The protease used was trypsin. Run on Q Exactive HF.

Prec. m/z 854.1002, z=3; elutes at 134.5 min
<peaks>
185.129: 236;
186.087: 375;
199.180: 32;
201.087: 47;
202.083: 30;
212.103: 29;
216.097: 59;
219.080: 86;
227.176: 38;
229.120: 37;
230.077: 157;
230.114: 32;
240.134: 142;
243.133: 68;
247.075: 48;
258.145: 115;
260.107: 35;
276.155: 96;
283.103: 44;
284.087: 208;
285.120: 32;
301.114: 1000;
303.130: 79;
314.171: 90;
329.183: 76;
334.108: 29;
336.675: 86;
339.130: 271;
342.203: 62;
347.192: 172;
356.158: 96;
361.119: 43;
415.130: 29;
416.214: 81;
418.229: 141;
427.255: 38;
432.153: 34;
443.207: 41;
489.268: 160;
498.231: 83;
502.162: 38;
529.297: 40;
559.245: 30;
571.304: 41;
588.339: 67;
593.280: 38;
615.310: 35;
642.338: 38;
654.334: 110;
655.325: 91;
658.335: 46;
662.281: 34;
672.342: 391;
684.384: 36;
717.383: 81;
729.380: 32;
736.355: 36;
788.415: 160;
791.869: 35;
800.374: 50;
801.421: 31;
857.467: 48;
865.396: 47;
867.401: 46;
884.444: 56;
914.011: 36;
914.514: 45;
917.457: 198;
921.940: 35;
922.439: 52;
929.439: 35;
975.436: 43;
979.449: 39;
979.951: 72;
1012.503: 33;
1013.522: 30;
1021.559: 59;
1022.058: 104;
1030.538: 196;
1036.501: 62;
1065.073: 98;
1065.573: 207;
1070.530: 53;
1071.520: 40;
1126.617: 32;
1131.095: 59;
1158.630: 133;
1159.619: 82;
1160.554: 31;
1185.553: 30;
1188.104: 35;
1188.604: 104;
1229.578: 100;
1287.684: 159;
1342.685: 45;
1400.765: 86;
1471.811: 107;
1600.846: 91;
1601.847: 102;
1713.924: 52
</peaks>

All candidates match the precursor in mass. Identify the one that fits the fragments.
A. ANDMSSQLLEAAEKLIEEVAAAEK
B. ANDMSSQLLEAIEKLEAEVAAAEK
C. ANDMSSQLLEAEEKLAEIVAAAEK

ANDMSSQLLEAIEKLEAEVAAAEK (B). Matched b and y ions per candidate: 19 for A, 24 for B and 18 for C.

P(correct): 0.99
Explained peaks:
301.114	b_3
186.087	b_2
185.129	int. AI
284.087	b_3-NH3
1065.573	y_20^2 iso1
917.457	y_9
1030.538	y_10
347.192	y_3
788.415	y_8
489.268	y_5
1287.684	y_12
230.077	int. ND
418.229	y_4
1158.630	y_11
258.145	y_2-H2O
1471.811	y_14
1022.058	y_19^2 iso1
1601.847	y_15 iso1
1065.073	y_20^2
276.155	y_2
1600.846	y_15
314.171	int. LEA
219.080	int. MS
1400.765	y_13
717.383	y_7
416.214	int. SSQL
303.130	int. SSQ
329.183	y_3-H2O
243.133	int. LE
588.339	y_6
1036.501	b_19^2
216.097	int. SQ
1021.559	y_19^2
1713.924	y_16
857.467	y_16^2
247.075	int. DM
201.087	int. EA
914.514	y_17^2 iso1
283.103	b_3-H2O
361.119	int. NDM
571.304	y_6-NH3
502.162	b_5-NH3
227.176	int. LL
427.255	int. LLEA
229.120	int. EV
914.011	y_17^2
1188.104	y_22^2
432.153	b_4
199.180	int. LL-CO
285.120	int. SSQ-H2O
1013.522	y_10-NH3
202.083	int. ND-CO
415.130	b_4-NH3
334.108	int. DMS